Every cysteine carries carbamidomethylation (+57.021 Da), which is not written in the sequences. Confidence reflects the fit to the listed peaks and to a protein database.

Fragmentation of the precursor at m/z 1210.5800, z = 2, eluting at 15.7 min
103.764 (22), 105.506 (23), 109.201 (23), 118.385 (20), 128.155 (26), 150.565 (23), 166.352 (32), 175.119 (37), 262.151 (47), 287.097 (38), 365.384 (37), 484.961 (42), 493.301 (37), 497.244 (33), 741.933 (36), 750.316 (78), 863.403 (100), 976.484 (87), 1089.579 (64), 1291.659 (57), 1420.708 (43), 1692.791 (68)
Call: NGDSLQLSNAEAMLILCQAESR (very likely, 90%)
Modifications: only the fixed ones
Elemental formula: C98H166N30O37S2
Calculated monoisotopic mass: 2419.1472 Da
Cleavages seen: 10 of 21
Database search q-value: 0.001
Matched peaks: 175.119 [y(1)], 262.151 [y(2)], 287.097 [b(3)], 750.316 [y(6)], 863.403 [y(7)], 976.484 [y(8)], 1089.579 [y(9)], 1291.659 [y(11)], 1420.708 [y(12)], 1692.791 [y(15)]

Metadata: Proteins were cut into peptides with trypsin. Which instrument? Orbitrap Fusion Lumos.